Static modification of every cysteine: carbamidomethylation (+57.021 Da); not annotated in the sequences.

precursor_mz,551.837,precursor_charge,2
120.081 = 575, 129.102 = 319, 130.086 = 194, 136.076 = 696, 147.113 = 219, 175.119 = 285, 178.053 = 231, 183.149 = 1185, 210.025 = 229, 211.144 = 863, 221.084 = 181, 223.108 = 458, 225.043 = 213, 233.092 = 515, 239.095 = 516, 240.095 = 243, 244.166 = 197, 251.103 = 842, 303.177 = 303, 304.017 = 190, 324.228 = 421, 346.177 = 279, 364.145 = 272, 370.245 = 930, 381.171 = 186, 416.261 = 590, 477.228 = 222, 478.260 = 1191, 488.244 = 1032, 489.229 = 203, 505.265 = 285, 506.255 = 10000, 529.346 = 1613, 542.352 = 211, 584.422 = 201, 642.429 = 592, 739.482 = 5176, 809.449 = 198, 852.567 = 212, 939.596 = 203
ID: YSIPIILAGR - 99%
PTMs: none
Monoisotopic mass: 1101.6546 Da
Matched intensity: 40%
Backbone bonds with an ion: 8 of 9
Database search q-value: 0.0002
Neutral mass: 1101.659 Da
Order not fixed by the main ion series: A8-G9
Fragment assignments:
120.081 = 575 (?), 129.102 = 319 (?), 130.086 = 194 (?), 136.076 = 696 (imm. Y), 147.113 = 219 (?), 175.119 = 285 (y1), 178.053 = 231 (?), 183.149 = 1185 (?), 210.025 = 229 (?), 211.144 = 863 (?), 221.084 = 181 (?), 223.108 = 458 (a2), 225.043 = 213 (?), 233.092 = 515 (b2-H2O), 239.095 = 516 (?), 240.095 = 243 (?), 244.166 = 197 (?), 251.103 = 842 (b2), 303.177 = 303 (y3), 304.017 = 190 (?), 324.228 = 421 (IPI internal), 346.177 = 279 (b3-H2O), 364.145 = 272 (?), 370.245 = 930 (y7++), 381.171 = 186 (?), 416.261 = 590 (y4), 477.228 = 222 (?), 478.260 = 1191 (?), 488.244 = 1032 (?), 489.229 = 203 (?), 505.265 = 285 (?), 506.255 = 10000 (?), 529.346 = 1613 (y5), 542.352 = 211 (?), 584.422 = 201 (?), 642.429 = 592 (y6), 739.482 = 5176 (y7), 809.449 = 198 (?), 852.567 = 212 (y8), 939.596 = 203 (y9)

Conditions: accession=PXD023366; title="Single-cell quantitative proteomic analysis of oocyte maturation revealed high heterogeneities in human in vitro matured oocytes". Sample from Homo sapiens. Single oocytes lysed in RapiGest, reduced with DTT, alkylated with iodoacetamide, digested with trypsin, desalted on StageTips; label-free LC-MS/MS on a Q Exactive HF. The sample: material: oocyte (single cell); time: metaphase II; treatment: in vitro maturation. Digested with trypsin. Fragmentation: HCD; instrument: Q Exactive HF.